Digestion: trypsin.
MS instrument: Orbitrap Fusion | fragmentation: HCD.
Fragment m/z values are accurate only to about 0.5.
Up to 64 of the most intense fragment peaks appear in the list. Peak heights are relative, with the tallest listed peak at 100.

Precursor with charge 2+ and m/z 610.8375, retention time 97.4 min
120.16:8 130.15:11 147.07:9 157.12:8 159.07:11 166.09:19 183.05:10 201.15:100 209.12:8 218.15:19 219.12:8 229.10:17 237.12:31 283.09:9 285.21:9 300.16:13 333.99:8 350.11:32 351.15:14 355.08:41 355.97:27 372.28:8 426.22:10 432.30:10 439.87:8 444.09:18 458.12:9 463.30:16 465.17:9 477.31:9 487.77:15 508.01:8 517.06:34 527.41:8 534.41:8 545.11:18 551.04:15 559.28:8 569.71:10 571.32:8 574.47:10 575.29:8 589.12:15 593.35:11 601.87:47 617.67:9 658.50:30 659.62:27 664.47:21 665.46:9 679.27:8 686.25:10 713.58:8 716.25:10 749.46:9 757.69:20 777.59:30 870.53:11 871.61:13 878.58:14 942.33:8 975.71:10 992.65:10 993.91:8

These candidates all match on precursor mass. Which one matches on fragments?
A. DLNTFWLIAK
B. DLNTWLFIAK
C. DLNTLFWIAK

C, which is DLNTLFWIAK. Count the b and y ions that match: 8 for A, 8 for B and 10 for C.

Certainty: 0.99
What each peak is: 147.07 y1 | 218.15 y2 | 517.06 y4 | 664.47 y5 | 777.59 y6 | 878.58 y7 | 439.87 y7 2+ | 992.65 y8 | 229.10 b2 | 444.09 b4 | 130.15 y1-NH3 | 426.22 b4-H2O | 686.25 b6-H2O | 201.15 a2 | 601.87 parent-H2O 2+ | 120.16 imm F | 159.07 imm W | 665.46 y5 M+1